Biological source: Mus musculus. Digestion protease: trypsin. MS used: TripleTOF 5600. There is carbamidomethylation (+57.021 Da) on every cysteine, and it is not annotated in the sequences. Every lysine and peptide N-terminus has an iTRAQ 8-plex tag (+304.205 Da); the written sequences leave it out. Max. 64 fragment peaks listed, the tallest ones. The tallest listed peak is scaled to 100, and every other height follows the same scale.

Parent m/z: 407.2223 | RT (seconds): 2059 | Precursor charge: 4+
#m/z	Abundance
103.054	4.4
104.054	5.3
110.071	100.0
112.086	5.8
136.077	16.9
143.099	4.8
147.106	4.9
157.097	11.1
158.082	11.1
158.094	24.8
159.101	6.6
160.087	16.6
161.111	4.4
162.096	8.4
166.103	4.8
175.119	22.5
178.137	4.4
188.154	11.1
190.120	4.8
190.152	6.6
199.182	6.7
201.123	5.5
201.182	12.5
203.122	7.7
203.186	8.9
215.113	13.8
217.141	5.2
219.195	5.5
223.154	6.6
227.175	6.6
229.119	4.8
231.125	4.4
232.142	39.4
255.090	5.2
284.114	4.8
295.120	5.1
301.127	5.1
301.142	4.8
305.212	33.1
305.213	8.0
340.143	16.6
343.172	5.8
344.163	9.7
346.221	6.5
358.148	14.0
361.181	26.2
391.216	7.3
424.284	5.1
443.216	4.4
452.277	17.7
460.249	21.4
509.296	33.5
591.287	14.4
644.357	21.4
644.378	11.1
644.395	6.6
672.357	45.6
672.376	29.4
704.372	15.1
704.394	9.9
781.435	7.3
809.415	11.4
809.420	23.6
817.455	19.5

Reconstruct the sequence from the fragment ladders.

A precursor at m/z 407.2223 with charge 4+ means a neutral mass of 1624.860 Da.

The y-ion series, read from the C-terminus, with a start of 19.018 (water plus a proton):
y1 175.119: +156.101 = R
y2 232.142: +57.023 = G
y3 361.181: +129.039 = E
y4 460.249: +99.068 = V
y5 591.287: +131.038 = M
y6 704.372: +113.085 = L/I
y7 817.455: +113.083 = L/I
Interval from the last y ion to the full peptide (MH+): 808.41 = residues left unassigned

b series, N-terminal end first, starting from the mass of a proton (1.007):
b1 452.277: +451.270 = F with the terminal +304.21
b2 509.296: +57.019 = G
b3 672.357: +163.061 = Y
b4 809.420: +137.063 = H

With a calculated mass of 1624.870 Da, FGYHIIMVEGR is the matched peptide. Telling L from I takes more than these masses.

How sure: 99%
Assignments: imm. M = 104.05, imm. H = 110.07, imm. R-17 = 112.09, imm. Y = 136.08, y1-17 = 158.09, y1 = 175.12, y2-17 = 215.11, internal-II = 227.18, y2 = 232.14, internal-YH = 301.13, intact tag = 305.21, y3-18 = 343.17, internal-GYH = 358.15, y3 = 361.18, a1 = 424.28, y4-17 = 443.22, b1 = 452.28, y4 = 460.25, b2 = 509.30, y5 = 591.29, a3 = 644.38, b3 = 672.36, y6 = 704.37, b4 = 809.42, y7 = 817.46